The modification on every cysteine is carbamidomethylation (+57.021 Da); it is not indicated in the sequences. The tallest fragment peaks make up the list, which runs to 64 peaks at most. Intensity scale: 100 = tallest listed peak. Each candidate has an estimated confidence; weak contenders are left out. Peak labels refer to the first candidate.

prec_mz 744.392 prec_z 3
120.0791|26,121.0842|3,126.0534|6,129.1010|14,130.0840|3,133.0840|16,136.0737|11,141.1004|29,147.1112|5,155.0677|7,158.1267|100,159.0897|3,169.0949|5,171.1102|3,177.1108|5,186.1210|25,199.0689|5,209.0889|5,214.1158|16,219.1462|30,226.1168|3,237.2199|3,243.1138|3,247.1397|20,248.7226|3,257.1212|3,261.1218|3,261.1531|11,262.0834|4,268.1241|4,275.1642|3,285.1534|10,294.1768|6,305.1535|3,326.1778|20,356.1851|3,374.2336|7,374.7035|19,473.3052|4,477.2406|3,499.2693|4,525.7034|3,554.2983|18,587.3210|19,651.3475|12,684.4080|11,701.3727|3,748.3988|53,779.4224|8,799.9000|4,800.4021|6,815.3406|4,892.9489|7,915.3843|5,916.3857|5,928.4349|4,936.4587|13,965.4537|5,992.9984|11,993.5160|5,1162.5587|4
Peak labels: 219.1462 a2, 120.0791 immonium F, 247.1397 b2, 129.1010 y1-H2O, 936.4587 y16++, 261.1531 y2, 992.9984 y17++, 374.2336 y3, 892.9489 y15++, 800.4021 y14++ iso1, 147.1112 y1, 799.9000 y14++, 473.3052 y4, 159.0897 immonium W, 130.0840 y1-NH3, 121.0842 immonium F iso1
Proposed sequence: VFLSWGRPSSEQQQQVINK
P(correct): 90%
Chemical formula: C99H155N29O30
Calculated mass: 2230.1495 Da
Intensity explained: 25%
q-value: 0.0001
Precursor neutral mass: 2230.154 Da
Order taken from the database: V1-F2, G6-Q15
Probable second peptide in the scan: NVAASQDDNIVLM(ox)NQYNTSEPPPNAPR/4 at m/z 743.60, with 214.1158 b2, 285.1534 b3, 356.1851 b4, 554.2983 y5, 651.3475 y6, 748.3988 y7

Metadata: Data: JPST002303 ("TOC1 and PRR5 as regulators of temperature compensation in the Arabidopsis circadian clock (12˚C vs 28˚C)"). Taxon: Arabidopsis thaliana. The protease here was trypsin. MS/MS on Orbitrap Exploris 480, fragmentation by HCD.